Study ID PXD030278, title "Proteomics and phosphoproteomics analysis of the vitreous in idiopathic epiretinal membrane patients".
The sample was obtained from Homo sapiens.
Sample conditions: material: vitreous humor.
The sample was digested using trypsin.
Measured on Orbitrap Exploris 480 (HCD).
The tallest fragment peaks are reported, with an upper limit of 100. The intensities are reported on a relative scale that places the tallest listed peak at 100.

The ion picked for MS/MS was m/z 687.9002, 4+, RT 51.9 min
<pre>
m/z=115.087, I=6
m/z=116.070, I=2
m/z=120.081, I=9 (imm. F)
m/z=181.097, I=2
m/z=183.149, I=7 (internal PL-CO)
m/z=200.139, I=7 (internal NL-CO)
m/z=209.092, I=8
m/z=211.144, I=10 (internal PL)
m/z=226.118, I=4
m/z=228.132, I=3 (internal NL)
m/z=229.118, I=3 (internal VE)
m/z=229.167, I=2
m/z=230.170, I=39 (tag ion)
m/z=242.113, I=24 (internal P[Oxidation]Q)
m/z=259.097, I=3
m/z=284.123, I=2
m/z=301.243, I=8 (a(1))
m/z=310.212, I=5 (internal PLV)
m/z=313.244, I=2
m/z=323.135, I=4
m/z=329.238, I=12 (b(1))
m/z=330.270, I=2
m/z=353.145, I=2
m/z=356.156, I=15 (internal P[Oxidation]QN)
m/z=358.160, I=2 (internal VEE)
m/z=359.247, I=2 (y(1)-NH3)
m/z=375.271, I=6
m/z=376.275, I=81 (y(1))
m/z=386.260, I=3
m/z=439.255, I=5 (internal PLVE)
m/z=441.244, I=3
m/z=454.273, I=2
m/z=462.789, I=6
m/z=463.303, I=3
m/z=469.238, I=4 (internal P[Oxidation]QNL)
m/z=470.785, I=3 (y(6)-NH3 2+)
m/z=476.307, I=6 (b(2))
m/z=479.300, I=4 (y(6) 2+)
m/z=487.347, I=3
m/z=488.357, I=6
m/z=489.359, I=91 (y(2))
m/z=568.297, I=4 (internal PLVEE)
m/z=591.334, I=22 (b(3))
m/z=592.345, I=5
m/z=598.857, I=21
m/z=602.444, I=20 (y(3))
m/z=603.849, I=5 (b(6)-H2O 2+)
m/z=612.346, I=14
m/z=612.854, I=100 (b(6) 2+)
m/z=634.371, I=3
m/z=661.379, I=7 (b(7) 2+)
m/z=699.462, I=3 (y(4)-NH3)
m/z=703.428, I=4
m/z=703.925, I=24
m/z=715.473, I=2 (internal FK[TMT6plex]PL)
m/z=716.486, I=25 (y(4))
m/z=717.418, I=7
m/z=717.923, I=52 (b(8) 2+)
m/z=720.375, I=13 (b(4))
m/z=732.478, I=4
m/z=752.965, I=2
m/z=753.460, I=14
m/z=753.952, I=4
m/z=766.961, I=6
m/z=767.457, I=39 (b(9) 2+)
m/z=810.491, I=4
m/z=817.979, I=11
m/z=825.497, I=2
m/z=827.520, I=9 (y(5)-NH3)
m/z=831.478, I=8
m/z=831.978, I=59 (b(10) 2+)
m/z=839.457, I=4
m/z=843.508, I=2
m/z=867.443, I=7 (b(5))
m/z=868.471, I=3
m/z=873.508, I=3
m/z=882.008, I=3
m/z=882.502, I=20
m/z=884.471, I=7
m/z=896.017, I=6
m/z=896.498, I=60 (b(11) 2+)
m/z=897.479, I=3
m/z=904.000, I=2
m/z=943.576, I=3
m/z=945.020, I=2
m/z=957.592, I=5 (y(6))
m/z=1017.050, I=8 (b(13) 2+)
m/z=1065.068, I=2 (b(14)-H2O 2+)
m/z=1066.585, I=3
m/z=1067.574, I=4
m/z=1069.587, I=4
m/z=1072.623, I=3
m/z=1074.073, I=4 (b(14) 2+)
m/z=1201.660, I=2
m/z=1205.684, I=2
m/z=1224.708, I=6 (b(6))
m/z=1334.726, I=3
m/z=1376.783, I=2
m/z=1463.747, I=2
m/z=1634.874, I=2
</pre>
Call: [TMT6plex]-VFDEFK[TMT6plex]PLVEEP[Oxidation]QNLIK[TMT6plex] 0.70
Observed mass: 2747.572 Da